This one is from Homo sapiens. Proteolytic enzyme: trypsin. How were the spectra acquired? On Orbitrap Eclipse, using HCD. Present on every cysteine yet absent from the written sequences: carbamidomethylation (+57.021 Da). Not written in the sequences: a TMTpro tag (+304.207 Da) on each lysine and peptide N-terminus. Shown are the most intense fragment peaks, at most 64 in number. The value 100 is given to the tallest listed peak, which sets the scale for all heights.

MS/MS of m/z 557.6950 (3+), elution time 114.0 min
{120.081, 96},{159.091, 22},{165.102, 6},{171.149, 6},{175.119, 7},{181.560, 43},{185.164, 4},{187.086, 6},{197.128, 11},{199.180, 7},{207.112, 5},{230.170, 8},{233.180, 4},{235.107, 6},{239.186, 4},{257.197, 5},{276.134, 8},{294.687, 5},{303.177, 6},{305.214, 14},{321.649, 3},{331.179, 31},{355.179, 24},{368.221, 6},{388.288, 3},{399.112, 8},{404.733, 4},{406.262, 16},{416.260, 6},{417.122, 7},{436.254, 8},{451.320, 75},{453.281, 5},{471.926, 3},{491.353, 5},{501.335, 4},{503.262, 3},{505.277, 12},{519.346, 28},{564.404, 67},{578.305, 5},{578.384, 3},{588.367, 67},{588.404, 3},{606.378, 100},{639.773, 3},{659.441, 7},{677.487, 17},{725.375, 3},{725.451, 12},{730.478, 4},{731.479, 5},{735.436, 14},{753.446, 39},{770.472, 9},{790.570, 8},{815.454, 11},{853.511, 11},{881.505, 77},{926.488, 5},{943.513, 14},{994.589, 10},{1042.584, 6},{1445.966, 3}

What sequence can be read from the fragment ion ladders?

The precursor ion (m/z 557.6950, charge 3+) has a neutral mass of 1670.063 Da.

Start at 19.018 (water plus a proton) and follow the y series from the C-terminus:
y1 451.320: +432.302 = K(+304.21)
y2 564.404: +113.084 = L/I
y3 677.487: +113.083 = L/I
y4 790.570: +113.083 = L/I
Spacing between the final y ion and MH+: 880.50 = an unread stretch

From the N-terminus, the b series, with one proton (1.007) as its origin:
b1 406.262: +405.255 = T with the terminal +304.21
b2 519.346: +113.084 = L/I
b3 606.378: +87.032 = S
b4 753.446: +147.068 = F
b5 881.505: +128.059 = Q
b6 994.589: +113.084 = L/I
MH+ minus water minus the last b ion: 658.47 = an unread stretch

Matched to TLSFQLLLK, 1670.063 Da calc. The ladders do not distinguish L from I.

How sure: 99%
Fragment annotation: Imm-F (120.081), internal-SF-CO (207.112), internal-SF (235.107), internal-FQ (276.134), tag ion (305.214), b_1 (406.262), y_1 (451.320), a_2 (491.353), b_2-H2O (501.335), b_2 (519.346), y_2 (564.404), a_3 (578.384), b_3-H2O (588.367), b_3 (606.378), y_3 (677.487), a_4 (725.451), b_4-H2O (735.436), b_4 (753.446), y_4 (790.570), a_5 (853.511), b_5 (881.505), b_6 (994.589)